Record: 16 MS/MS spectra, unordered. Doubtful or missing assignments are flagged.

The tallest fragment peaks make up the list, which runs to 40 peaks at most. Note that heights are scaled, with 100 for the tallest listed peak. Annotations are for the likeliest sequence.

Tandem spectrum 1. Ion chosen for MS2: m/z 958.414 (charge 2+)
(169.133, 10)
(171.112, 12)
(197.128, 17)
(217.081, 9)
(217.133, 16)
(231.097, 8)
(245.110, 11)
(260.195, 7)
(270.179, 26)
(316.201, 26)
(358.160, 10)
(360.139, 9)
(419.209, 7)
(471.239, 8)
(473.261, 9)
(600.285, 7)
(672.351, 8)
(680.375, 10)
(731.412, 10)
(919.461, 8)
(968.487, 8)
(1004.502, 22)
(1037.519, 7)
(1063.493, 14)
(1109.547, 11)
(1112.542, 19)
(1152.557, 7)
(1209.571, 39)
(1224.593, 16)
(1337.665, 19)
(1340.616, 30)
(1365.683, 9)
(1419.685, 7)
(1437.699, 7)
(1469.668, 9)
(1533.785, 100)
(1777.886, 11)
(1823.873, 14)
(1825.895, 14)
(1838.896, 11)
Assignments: 260.195 (y2 +LK); 680.375 (y5 +FSW); 1037.519 (y8 +EEV); 1152.557 (y9 +D); 1209.571 (y10 +G); 1340.616 (y11 +M); 1469.668 (y12 +E); 217.081 (b2 +SE)
Best candidate: SETEEMGDEEVFSWLK
Match probability: 99%
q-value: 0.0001; Source protein: Lysine-specific demethylase 3B (KDM3B, Q7LBC6); Protein's organism: Homo sapiens; Neutral mass: 1914.813 Da; Residues the ladder does not order: S1-E2, T3-E4, E9-V11, F12-W14, L15-K16

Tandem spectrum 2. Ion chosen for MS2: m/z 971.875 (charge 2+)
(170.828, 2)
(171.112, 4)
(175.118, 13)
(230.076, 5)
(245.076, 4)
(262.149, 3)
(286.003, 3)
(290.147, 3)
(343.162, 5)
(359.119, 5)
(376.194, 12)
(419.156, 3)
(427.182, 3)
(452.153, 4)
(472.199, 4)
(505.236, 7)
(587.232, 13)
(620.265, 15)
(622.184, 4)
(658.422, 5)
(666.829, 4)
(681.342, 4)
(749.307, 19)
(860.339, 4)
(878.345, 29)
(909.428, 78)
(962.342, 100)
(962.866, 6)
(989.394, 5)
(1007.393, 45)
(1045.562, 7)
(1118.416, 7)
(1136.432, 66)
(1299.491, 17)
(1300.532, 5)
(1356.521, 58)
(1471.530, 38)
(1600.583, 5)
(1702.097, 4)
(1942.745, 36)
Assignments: 175.118 (y1 +R); 262.149 (y2 +S); 376.194 (y3 +N); 505.236 (y4 +E); 620.265 (y5 +D); 749.307 (y6 +E); 878.345 (y7 +E); 1007.393 (y8 +E); 1136.432 (y9 +E); 1299.491 (y10 +Y); 1356.521 (y11 +G); 1471.530 (y12 +D); 1600.583 (y13 +E); 171.112 (b2 +LG); 343.162 (b4 +GD); 472.199 (b5 +E); 587.232 (b6 +D); 860.339 (y7-H2O); 989.394 (y8-H2O); 1118.416 (y9-H2O); 962.866 (precursor-H2O 2+); 1942.745 (precursor); 230.076 (internal-GGD); 245.076 (internal-DE); 359.119 (internal-DEN)
Best candidate: LGGDEDGYEEEEDENSR
Match probability: 99%
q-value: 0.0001; Source protein: SAP30-binding protein (SAP30BP, Q9UHR5); Protein's organism: Homo sapiens; Neutral mass: 1941.735 Da; Residues the ladder does not order: L1-G2, G3-D4

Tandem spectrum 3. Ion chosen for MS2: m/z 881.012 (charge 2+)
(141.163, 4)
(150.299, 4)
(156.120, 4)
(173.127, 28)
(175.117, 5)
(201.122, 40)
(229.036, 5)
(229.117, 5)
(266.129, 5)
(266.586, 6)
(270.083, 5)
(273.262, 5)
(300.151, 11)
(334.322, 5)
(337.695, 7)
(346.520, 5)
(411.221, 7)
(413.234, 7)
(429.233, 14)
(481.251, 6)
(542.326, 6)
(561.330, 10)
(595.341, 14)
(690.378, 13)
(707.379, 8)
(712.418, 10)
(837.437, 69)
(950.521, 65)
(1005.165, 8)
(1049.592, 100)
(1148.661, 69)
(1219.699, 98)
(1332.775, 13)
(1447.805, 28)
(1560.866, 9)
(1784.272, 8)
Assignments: 175.117 (y1 +R); 561.330 (y5); 690.378 (y6 +E); 837.437 (y7 +F); 950.521 (y8 +L); 1049.592 (y9 +V); 1148.661 (y10 +V); 1219.699 (y11 +A); 1332.775 (y12 +L); 1447.805 (y13 +D); 1560.866 (y14 +L); 201.122 (b2 +TV); 429.233 (b4 +LD); 712.418 (b7 +LAV); 411.221 (b4-H2O); 595.341 (b6-H2O); 173.127 (a2); 229.117 (internal-LD); 300.151 (internal-DLA); 413.234 (internal-LDLA)
Best candidate: TVLDLAVVLFETATLR
Match probability: 99%
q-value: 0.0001; Source protein: Endoplasmin (HSP90B1, P14625); Protein's organism: Homo sapiens; Neutral mass: 1760.009 Da; Residues the ladder does not order: T1-V2, T12-L15

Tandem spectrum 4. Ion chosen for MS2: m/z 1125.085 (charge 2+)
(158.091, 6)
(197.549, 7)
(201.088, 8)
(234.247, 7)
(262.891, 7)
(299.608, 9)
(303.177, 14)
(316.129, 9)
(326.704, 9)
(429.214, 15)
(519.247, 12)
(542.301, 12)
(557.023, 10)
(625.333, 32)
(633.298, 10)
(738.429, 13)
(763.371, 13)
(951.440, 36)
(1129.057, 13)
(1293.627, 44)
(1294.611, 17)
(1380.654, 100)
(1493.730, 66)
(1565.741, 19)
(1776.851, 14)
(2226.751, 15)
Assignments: 303.177 (y3 +AGR); 519.247 (y5 +TD); 763.371 (y7 +LM); 951.440 (y9 +GM); 1293.627 (y13); 1380.654 (y14 +S); 1493.730 (y15 +L); 158.091 (y1-NH3); 625.333 (b6-H2O); 738.429 (b7-H2O); 316.129 (internal-PSM); 429.214 (internal-LPSM); 542.301 (internal-PSMLI)
Best candidate: TLPSMLILSGLTAGMLMTDAGR
Match probability: 90%
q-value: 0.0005; Source protein: 1-acyl-sn-glycerol-3-phosphate acyltransferase epsilon (AGPAT5, Q9NUQ2); Protein's organism: Homo sapiens; Neutral mass: 2248.155 Da; Residues the ladder does not order: T1-I7, G10-A13, G14-M15, L16-M17, T18-D19, A20-R22

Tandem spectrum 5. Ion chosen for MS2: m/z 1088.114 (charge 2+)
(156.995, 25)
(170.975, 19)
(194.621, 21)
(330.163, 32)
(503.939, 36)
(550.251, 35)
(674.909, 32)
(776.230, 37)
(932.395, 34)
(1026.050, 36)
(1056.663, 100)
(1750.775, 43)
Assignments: 1056.663 (y10); 330.163 (b3 +TDL)
Best candidate: TDLLSSLEM[+15.9949]ILSPTVVSILK
Match probability: 60%
Also possible: something unlisted (40%)
Neutral mass: 2174.213 Da

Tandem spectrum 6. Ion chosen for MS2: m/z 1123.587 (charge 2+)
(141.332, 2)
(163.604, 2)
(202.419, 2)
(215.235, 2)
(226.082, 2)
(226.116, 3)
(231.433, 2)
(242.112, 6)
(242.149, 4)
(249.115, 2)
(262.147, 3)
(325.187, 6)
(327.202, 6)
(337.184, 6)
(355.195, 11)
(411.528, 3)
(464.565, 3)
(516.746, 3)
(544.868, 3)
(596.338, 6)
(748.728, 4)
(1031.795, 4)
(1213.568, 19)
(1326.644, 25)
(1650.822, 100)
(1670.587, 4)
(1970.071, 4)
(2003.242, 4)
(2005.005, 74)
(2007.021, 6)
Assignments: 1213.568 (y10); 1326.644 (y11 +L); 1650.822 (y14 +PQV); 2005.005 (y18); 242.149 (b2 +LQ); 596.338 (b6); 226.116 (internal-QP); 242.112 (internal-PGS); 325.187 (internal-PQV); 355.195 (internal-PGSL)
Best candidate: LQPGSLPQVLAQATEMLYMR
Match probability: 60%
Also possible: something unlisted (40%)
Neutral mass: 2245.159 Da

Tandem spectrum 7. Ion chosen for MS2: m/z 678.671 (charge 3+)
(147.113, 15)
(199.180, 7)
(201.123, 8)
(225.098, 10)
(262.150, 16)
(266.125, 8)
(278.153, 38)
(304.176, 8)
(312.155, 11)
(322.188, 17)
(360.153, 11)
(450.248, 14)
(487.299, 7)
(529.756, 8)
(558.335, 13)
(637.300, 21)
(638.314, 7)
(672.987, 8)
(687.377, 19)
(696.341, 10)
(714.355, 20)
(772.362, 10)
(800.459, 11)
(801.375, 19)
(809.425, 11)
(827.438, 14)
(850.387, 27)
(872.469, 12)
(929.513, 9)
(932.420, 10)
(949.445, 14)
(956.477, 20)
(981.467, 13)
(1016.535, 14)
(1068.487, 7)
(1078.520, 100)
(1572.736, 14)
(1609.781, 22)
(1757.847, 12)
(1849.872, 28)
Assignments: 147.113 (y1 +K); 278.153 (y2 +M); 637.300 (y5 +PFD); 981.467 (y8 +SEK); 1078.520 (y9 +P); 1849.872 (y15); 322.188 (b3 +ALH); 450.248 (b4 +Q); 714.355 (b6 +YT); 827.438 (b7 +L); 956.477 (b8 +E); 304.176 (b3-H2O); 696.341 (b6-H2O); 809.425 (b7-H2O); 266.125 (internal-HQ); 360.153 (internal-PFD)
Best candidate: ALHQYTLEPSEKPFDMK
Match probability: 99%
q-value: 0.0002; Source protein: Coatomer subunit gamma-2 (COPG2, Q9UBF2); Protein's organism: Homo sapiens; Neutral mass: 2032.991 Da; Residues the ladder does not order: A1-L2, Y5-T6, S10-K12, P13-D15

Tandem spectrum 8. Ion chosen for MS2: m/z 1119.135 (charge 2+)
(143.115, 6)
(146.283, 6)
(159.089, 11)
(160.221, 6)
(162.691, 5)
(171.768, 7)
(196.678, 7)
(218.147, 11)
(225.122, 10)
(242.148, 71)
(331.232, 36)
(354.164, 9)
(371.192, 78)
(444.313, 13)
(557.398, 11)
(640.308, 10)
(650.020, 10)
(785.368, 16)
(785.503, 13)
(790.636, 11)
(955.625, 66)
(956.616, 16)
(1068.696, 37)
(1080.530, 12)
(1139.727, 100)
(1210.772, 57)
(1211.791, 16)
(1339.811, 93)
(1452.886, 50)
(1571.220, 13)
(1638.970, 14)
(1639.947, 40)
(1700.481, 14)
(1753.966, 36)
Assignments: 218.147 (y2 +AK); 331.232 (y3 +L); 444.313 (y4 +I); 557.398 (y5 +I); 785.503 (y7 +LD); 955.625 (y9 +GL); 1068.696 (y10 +L); 1139.727 (y11 +A); 1210.772 (y12 +A); 1339.811 (y13 +E); 1452.886 (y14 +L); 1638.970 (y16 +GE); 1753.966 (y17 +D); 242.148 (b2 +LQ); 371.192 (b3 +E); 785.368 (b7); 225.122 (b2-NH3); 354.164 (b3-NH3); 1080.530 (b10-H2O)
Best candidate: LQELDGELEAALGLLDIILAK
Match probability: 99%
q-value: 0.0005; Source protein: Stalled ribosome sensor GCN1 (GCN1, Q92616); Protein's organism: Homo sapiens; Neutral mass: 2236.255 Da; Residues the ladder does not order: L1-Q2, G6-E7, G13-L14, L15-D16, A20-K21

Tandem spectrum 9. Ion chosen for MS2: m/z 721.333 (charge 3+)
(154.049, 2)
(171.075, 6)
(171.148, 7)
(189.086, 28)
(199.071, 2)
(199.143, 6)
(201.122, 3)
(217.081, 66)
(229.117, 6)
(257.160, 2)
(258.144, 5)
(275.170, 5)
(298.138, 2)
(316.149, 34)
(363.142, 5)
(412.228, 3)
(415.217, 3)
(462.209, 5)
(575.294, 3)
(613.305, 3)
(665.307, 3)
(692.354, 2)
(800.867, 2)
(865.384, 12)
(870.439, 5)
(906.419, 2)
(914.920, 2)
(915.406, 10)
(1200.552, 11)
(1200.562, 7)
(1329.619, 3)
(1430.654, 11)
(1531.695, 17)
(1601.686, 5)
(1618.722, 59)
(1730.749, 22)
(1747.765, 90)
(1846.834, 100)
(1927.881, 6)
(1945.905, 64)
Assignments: 275.170 (y2 +QK); 412.228 (y3 +H); 613.305 (y5 +NS); 870.439 (y7 +KE); 1200.562 (y10 +SQD); 665.307 (y11 2+ +E); 1430.654 (y12 +T); 1531.695 (y13 +T); 1618.722 (y14 +S); 1747.765 (y15 +E); 1846.834 (y16 +V); 1945.905 (y17 +V); 217.081 (b2 +SE); 316.149 (b3 +V); 415.217 (b4 +V); 257.160 (y2-H2O); 258.144 (y2-NH3); 1601.686 (y14-NH3); 800.867 (y14-H2O 2+); 1730.749 (y15-NH3); 865.384 (y15-H2O 2+); 914.920 (y16-H2O 2+); 915.406 (y16-NH3 2+); 1927.881 (y17-H2O); 199.071 (b2-H2O); 298.138 (b3-H2O); 189.086 (a2); 171.148 (internal-VV-CO); 199.143 (internal-VV); 201.122 (internal-EV-CO); 229.117 (internal-EV)
Best candidate: SEVVESTTESQDKENSHQK
Match probability: 99%
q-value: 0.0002; Source protein: Telomere-associated protein RIF1 (RIF1, Q5UIP0); Protein's organism: Homo sapiens; Neutral mass: 2160.977 Da; Residues the ladder does not order: S1-E2, S10-D12, K13-E14, N15-S16, Q18-K19

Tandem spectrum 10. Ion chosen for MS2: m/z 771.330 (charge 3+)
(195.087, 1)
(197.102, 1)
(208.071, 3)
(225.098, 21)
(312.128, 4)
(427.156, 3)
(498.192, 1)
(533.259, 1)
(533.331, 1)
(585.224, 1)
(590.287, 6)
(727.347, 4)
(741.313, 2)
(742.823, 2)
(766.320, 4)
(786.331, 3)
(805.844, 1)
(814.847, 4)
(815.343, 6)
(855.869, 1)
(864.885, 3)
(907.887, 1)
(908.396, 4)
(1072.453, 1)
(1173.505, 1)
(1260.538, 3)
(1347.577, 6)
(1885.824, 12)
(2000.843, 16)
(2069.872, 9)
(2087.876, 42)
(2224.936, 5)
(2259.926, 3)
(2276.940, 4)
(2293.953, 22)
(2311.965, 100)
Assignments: 533.259 (y5); 590.287 (y6 +G); 727.347 (y7 +H); 1072.453 (y10 +ESE); 1173.505 (y11 +T); 1260.538 (y12 +S); 1347.577 (y13 +S); 742.823 (y14 2+ +H); 786.331 (y15 2+ +S); 814.847 (y16 2+ +G); 907.887 (y18 2+ +SV); 1885.824 (y19 +A); 2000.843 (y20 +D); 2087.876 (y21 +S); 2224.936 (y22 +H); 225.098 (b2 +SH); 312.128 (b3 +S); 427.156 (b4 +D); 498.192 (b5 +A); 585.224 (b6 +S); 741.313 (b8 +VG); 805.844 (y16-H2O 2+); 855.869 (y17-NH3 2+); 2069.872 (y21-H2O); 197.102 (a2); 2311.965 (precursor); 195.087 (internal-HG); 815.343 (y16 2+ 13C)
Best candidate: SHSDASVGSHSSTESEHGSSSPR
Match probability: 99%
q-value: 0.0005; Source protein: Dynamin-binding protein (DNMBP, Q6XZF7); Protein's organism: Homo sapiens; Neutral mass: 2310.968 Da; Residues the ladder does not order: E14-E16, S19-R23

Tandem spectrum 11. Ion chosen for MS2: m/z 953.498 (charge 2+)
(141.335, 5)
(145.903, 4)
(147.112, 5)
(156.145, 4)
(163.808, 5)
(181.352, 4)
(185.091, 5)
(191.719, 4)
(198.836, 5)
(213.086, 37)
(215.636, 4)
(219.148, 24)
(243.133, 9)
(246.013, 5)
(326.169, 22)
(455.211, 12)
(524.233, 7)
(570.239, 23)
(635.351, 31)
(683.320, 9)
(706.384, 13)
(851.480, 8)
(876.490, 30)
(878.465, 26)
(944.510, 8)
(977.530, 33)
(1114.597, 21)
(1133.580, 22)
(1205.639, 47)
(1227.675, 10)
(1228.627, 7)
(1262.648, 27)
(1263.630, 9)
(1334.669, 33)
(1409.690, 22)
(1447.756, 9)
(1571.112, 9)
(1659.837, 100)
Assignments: 147.112 (y1 +K); 878.465 (y7); 977.530 (y8 +V); 1205.639 (y10 +DI); 1334.669 (y11 +E); 1447.756 (y12 +L); 1659.837 (y14 +PD); 219.148 (a2); 185.091 (internal-PD-CO); 213.086 (internal-PD); 243.133 (internal-LE); 326.169 (internal-PDL); 455.211 (internal-PDLE); 570.239 (internal-PDLED); 683.320 (internal-PDLEDI)
Best candidate: FVPDLEDIVNFEELVK
Match probability: 90%
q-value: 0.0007; Source protein: WASH complex subunit 4 (WASHC4, Q2M389); Protein's organism: Homo sapiens; Neutral mass: 1904.981 Da; Residues the ladder does not order: F1-V2, P3-D4, D7-I8, N10-V15

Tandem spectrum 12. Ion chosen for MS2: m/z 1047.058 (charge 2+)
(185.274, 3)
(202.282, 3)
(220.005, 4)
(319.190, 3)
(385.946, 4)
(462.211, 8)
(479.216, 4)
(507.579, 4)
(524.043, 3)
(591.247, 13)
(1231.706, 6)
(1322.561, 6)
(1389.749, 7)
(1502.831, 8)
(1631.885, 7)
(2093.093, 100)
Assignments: 1231.706 (y10); 1389.749 (y12 +SA); 1502.831 (y13 +L); 1631.885 (y14 +E); 462.211 (b5); 591.247 (b6 +E); 2093.093 (precursor)
Best candidate: [-17.0265]-QGGVHELSAFEQLVVELVR
Match probability: 60%
Also possible: something unlisted (40%)
Neutral mass: 2092.101 Da

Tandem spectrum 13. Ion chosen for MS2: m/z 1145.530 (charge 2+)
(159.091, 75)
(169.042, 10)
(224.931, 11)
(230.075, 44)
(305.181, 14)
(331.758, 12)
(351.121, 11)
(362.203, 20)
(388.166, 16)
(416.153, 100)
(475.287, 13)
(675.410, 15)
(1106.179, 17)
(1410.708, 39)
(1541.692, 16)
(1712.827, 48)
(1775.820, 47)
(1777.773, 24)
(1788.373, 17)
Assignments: 305.181 (y3 +SAK); 362.203 (y4 +G); 475.287 (y5 +L); 675.410 (y7 +SI); 1410.708 (y13); 1775.820 (y16 +SFM); 230.075 (b2 +DN); 416.153 (b3 +W); 388.166 (a3); 159.091 (immonium W)
Best candidate: DNWVSFMDTM[+15.9949]LQMSILGSAK
Match probability: 50%
Also possible: DNWVSFMDTMLQM[+15.9949]SILGSAK (40%); something unlisted (10%)
Source protein: Fatty acid synthase (FASN, P49327); Protein's organism: Homo sapiens; Neutral mass: 2289.045 Da

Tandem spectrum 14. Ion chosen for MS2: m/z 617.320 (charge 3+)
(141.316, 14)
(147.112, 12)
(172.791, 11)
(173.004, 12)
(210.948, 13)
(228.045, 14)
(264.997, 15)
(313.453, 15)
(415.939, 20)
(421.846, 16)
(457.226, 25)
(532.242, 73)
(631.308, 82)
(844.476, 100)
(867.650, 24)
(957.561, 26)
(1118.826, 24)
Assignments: 147.112 (y1 +K); 844.476 (y7); 957.561 (y8 +L); 532.242 (b5); 631.308 (b6 +V); 457.226 (internal-LDDL)
Best candidate: M[+15.9949]VVDAVMMLDDLLQLK
Match probability: 90%
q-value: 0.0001; Source protein: T-complex protein 1 subunit eta (CCT7, Q99832); Protein's organism: Homo sapiens; Neutral mass: 1848.938 Da; Residues the ladder does not order: M1-A5, D10-L15

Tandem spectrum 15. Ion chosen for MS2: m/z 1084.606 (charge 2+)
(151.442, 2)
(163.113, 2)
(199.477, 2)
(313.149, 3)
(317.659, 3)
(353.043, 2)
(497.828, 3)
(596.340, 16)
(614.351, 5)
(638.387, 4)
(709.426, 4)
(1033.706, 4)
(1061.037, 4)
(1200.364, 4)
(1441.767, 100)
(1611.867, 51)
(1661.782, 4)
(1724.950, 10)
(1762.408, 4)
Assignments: 1441.767 (y12); 1611.867 (y14 +GL); 1724.950 (y15 +L); 614.351 (b7); 313.149 (b4-H2O); 596.340 (b7-H2O); 709.426 (b8-H2O)
Best candidate: TAASLLGLPEDVLLEMVQIR
Match probability: 60%
Also possible: something unlisted (40%)
Neutral mass: 2167.197 Da

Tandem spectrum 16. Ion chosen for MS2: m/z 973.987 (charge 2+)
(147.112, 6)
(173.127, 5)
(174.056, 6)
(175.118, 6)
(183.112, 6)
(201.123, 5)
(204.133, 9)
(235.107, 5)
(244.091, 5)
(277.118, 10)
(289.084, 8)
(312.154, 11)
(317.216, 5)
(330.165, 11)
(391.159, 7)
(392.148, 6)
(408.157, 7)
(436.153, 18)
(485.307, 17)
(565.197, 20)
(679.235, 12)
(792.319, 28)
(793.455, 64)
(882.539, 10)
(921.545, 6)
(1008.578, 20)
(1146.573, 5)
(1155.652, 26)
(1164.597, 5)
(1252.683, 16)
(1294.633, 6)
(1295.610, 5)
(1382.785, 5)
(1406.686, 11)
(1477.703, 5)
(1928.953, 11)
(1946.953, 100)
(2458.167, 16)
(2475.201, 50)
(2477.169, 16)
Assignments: 147.112 (y1 +K); 204.133 (y2 +G); 317.216 (y3 +L); 485.307 (y5 +PA); 793.455 (y8 +PPN); 921.545 (y9 +K); 1008.578 (y10 +S); 1155.652 (y11 +F); 1382.785 (y13 +NL); 174.056 (b1 +[+42.0106]-M); 289.084 (b2 +D); 436.153 (b3 +F); 565.197 (b4 +E); 679.235 (b5 +N); 792.319 (b6 +L); 408.157 (a3); 1946.953 (precursor); 235.107 (internal-FS); 244.091 (internal-EN); 277.118 (internal-FE); 391.159 (internal-FEN)
Best candidate: [+42.0106]-MDFENLFSKPPNPALGK
Match probability: 99%
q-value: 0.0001; Source protein: Zinc finger CCCH domain-containing protein 8 (ZC3H8, Q8N5P1); Protein's organism: Homo sapiens; Neutral mass: 1945.959 Da; Residues the ladder does not order: P10-N12, P13-A14

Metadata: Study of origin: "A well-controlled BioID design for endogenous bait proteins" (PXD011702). Derived from Homo sapiens. The study develops a BioID proximity-labelling design for endogenous p53 in which a T2A-BirA* module is knocked into the TP53 locus and a base editor converts T2A cleavage into a p53-BirA* fusion, giving isogenic control and bait populations. Endogenous-design samples are compared with forced overexpression of p53-BirA* and parental controls by label-free quantification after doxorubicin treatment, in biological triplicate. The digest was prepared with trypsin. The experiment used Q Exactive as its mass spectrometer. Fragment m/z values are singly charged equivalents where a charge could be assigned, and as recorded otherwise.